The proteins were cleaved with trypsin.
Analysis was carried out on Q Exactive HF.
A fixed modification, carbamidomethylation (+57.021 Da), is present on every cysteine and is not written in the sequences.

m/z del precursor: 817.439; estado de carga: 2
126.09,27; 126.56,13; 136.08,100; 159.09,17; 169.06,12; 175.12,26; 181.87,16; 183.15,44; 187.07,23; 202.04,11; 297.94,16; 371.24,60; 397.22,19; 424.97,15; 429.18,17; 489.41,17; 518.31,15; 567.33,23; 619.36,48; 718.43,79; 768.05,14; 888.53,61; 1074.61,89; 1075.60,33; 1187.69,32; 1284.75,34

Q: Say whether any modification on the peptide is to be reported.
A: Yes, modified as follows: acetylation on K7.

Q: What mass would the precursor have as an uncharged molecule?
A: Neutral mass = 2 × (m/z − 1.00728) = 1632.863 Da.

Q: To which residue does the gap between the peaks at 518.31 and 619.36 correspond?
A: For a gap of 101.05, the match is threonine (T), with residue mass 101.05.

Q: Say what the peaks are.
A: y1 175.12; y3 371.24; y4 518.31; y5 619.36; y6 718.43; y7 888.53; y8 1074.61; y9 1187.69; y10 1284.75; b2 187.07; b2-H2O 169.06; b4-H2O 429.18; PLWK(ac) internal 567.33; immonium K(ac)-NH3 126.09; immonium Y 136.08; immonium W 159.09

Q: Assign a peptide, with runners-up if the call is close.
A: EGYPLWK(ac)VTFPVR, 99%

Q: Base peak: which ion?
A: The ion immonium Y accounts for m/z 136.08: the immonium ion of tyrosine.